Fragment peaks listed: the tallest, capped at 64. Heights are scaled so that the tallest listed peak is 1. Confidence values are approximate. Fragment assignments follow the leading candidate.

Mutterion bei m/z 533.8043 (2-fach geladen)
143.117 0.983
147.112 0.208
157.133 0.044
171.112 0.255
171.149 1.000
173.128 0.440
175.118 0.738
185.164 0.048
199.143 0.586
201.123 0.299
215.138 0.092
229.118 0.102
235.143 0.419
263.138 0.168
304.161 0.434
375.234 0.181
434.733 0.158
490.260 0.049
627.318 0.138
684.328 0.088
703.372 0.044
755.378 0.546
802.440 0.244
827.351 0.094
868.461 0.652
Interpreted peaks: y(1) 175.118; y(3) 375.234; y(4) 490.260; y(5) 627.318; y(7) 755.378; y(8) 868.461; y(8)(2+) 434.733; b(2) 199.143; a(2) 171.149; internal LG-28 143.117; internal LG 171.112; internal LS-28 173.128; internal LS 201.123; internal N(deam)L 229.118
Proposed sequence: VVLGAHN(deam)LSR
Confidence: 0.99
Theoretical neutral mass: 1065.5931 Da | Explained intensity: 76% | Bond coverage: 6 of 9 | Precursor neutral mass: 1065.594 Da

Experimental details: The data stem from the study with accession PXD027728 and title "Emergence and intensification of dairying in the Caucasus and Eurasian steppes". Sample species: Homo sapiens. Recorded for this sample: material: dental calculus. Enzyme: trypsin. The experiment used Q Exactive as its mass spectrometer.